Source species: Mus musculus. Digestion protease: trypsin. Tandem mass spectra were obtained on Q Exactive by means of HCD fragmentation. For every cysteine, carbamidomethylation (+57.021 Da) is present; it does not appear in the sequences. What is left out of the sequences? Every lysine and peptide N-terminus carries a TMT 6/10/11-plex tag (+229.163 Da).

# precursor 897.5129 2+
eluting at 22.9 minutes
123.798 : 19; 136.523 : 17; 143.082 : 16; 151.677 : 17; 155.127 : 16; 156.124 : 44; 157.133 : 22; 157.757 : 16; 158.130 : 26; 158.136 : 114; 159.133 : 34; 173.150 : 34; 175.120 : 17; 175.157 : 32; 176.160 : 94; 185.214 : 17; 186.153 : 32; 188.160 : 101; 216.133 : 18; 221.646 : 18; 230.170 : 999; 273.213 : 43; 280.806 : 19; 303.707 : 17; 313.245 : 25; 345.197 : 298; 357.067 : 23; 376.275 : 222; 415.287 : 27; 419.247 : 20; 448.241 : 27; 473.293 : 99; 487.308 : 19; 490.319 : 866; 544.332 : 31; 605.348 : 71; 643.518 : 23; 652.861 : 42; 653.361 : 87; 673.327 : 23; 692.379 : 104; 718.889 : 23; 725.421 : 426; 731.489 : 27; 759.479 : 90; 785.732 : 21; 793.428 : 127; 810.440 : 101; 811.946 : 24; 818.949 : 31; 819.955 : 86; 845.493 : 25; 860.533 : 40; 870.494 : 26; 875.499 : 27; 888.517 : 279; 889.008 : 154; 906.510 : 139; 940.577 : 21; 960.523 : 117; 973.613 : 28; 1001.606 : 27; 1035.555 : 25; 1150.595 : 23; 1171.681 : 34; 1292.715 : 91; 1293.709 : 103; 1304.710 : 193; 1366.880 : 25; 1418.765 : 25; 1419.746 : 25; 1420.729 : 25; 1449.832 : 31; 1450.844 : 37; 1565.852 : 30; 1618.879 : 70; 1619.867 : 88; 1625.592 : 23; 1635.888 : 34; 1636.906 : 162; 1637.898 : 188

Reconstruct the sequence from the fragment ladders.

Precursor (2+) at m/z 897.5129: neutral mass 1793.011 Da.

Beginning at water plus a proton (19.018), read the y ions from the C-terminus:
y1 376.275: +357.257 = K(+229.16)
y2 490.319: +114.044 = N
y3 605.348: +115.029 = D
y4 692.379: +87.031 = S
y5 793.428: +101.049 = T
y6 906.510: +113.082 = L/I
y7 1035.555: +129.045 = E
y9 1449.832: +414.277 = a gap that could be G + K(+229.16)
Step from the final y ion to the whole peptide (MH+): 344.19 = D with the terminal +229.16

b series, reading in from the N-terminus, initial value a proton (1.007):
b1 345.197: +344.190 = D with the terminal +229.16
b3 759.479: +414.282 = a gap that could be G + K(+229.16)
b4 888.517: +129.038 = E
b5 1001.606: +113.089 = L/I
b? 1304.710: +303.104 = residues not identified by this step
b? 1418.765: +114.055 = N
Last b ion to whole peptide (MH+, less water): 357.24 = K(+229.16)

What the steps support is D(414.282 Da)ELTSDNK; they leave the rest open. Each L may be isoleucine.

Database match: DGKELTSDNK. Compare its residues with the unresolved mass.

414.282 Da is GK[TMT6plex], whose residues add up to 414.279.
Total: 1793.014 Da calculated, 1793.011 Da from the precursor.

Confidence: very high
Peak identities: 230.170 -> cleaved tag; 345.197 -> b1; 376.275 -> y1; 415.287 -> GK internal; 473.293 -> y2-NH3; 487.308 -> KE internal; 490.319 -> y2; 544.332 -> GKE internal; 605.348 -> y3; 652.861 -> b8++; 692.379 -> y4; 725.421 -> y9++; 731.489 -> a3; 759.479 -> b3; 793.428 -> y5; 888.517 -> b4; 889.008 -> p-NH3++; 906.510 -> y6; 973.613 -> a5; 1001.606 -> b5; 1035.555 -> y7; 1171.681 -> b7-H2O; 1304.710 -> b8; 1418.765 -> b9; 1449.832 -> y9; 1450.844 -> y9 isotope